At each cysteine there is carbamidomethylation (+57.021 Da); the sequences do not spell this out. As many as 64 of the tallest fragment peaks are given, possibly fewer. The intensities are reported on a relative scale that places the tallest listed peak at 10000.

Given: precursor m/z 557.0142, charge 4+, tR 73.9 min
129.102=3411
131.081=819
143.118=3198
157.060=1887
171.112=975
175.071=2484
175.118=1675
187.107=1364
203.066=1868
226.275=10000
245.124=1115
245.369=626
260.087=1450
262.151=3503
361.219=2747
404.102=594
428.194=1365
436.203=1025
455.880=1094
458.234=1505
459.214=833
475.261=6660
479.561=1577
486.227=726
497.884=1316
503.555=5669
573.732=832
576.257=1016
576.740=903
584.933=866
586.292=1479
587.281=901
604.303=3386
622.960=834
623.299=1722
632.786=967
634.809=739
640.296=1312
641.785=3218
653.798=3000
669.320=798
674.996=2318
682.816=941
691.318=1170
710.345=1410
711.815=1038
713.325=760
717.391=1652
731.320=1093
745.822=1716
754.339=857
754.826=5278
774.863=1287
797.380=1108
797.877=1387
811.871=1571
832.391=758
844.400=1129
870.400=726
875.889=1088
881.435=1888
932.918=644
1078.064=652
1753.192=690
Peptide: SDGVKDELVLQGNDLENVSR, carrying a calcium ion in place of two protons (+37.947 Da) at an undetermined site [probable, 90%]
From protein: Large ribosomal subunit protein uL6 alpha-beta domain-containing protein (CHLRE_12g494050v5, A8JDP4)
Species: Chlamydomonas reinhardtii
Measured neutral mass: 2224.028 Da
Ion assignments: y1 at 175.118, y2 at 262.151, y3 at 361.219, y4 at 475.261, y5 at 604.303, y6 at 717.391, y11++ at 641.785, y12++ at 691.318, y16+++ at 622.960, y18+++ at 674.996, b2 at 203.066, b3 at 260.087, b7 at 731.320, b8 at 844.400, b14++ at 754.826, b16++ at 875.889, b17++ at 932.918, y2-NH3 at 245.124, y4-NH3 at 458.234, y5-H2O at 586.292, y5-NH3 at 587.281, y11-H2O++ at 632.786, y12-NH3++ at 682.816, b14-H2O++ at 745.822, a2 at 175.071, int VS at 187.107, y16+++ isotope at 623.299

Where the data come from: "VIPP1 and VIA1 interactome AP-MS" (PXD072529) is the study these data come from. The study covers Synechocystis sp. PCC 6803 and Chlamydomonas reinhardtii. Recorded for this sample: extract: co-immunoprecipitation eluate, in-gel trypsin digest. The enzyme used for digestion was trypsin. Peptides were fragmented with HCD.